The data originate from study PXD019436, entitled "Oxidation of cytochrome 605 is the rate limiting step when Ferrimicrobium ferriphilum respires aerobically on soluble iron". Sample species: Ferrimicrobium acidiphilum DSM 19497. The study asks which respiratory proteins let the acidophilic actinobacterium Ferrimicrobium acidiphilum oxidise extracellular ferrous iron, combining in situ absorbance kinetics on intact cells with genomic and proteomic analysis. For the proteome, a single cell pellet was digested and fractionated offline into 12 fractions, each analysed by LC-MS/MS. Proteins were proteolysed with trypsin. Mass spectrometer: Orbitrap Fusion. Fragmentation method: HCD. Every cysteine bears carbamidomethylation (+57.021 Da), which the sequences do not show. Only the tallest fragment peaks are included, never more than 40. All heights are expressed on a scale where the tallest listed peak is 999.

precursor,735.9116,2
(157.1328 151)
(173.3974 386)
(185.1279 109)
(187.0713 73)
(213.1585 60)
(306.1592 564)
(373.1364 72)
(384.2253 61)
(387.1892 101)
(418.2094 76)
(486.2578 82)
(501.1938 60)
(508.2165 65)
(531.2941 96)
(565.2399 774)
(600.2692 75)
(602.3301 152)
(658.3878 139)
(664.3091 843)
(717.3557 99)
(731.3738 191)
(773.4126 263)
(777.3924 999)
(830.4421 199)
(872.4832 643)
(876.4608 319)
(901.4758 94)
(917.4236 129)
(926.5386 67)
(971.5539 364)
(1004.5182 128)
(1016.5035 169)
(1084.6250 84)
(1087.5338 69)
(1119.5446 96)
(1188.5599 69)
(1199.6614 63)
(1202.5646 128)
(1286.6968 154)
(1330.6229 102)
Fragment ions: 658.3878 (y6+), 773.4126 (y7+), 872.4832 (y8+), 971.5539 (y9+), 1084.6250 (y10+), 1199.6614 (y11+), 1286.6968 (y12+), 185.1279 (b2+), 387.1892 (b4+), 157.1328 (a2+)
Proposed peptides:
1. LASDLVVDAIIEGR, 0.99
PTMs: none | Molecular formula: C64H111N17O22 | Precursor error: -0.2 ppm | Backbone bonds with an ion: 7 of 13 | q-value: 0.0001 | Protein match: Methylmalonyl-CoA carboxyltransferase 12S subunit (FEAC_22110, A0A0D8FUT2) | Residues: 463-476 | Observed mass: 1469.809 Da | Stretches of unproven order: L1-A2, A9-R14
Probably co-isolated: AIGAAFAEVADADQVIVGSDMR (3+), giving 306.1592 (y2+), 384.2253 (b5+), 508.2165 (y4+), 531.2941 (b6+), 565.2399 (y5+), 602.3301 (b7+), 664.3091 (y6+), 731.3738 (b8+), 777.3924 (y7+), 830.4421 (b9+), 876.4608 (y8+), 901.4758 (b10+), 1004.5182 (y9+), 1016.5035 (b11+), 1087.5338 (b12+), 1119.5446 (y10+), 1202.5646 (b13+), 1330.6229 (b14+)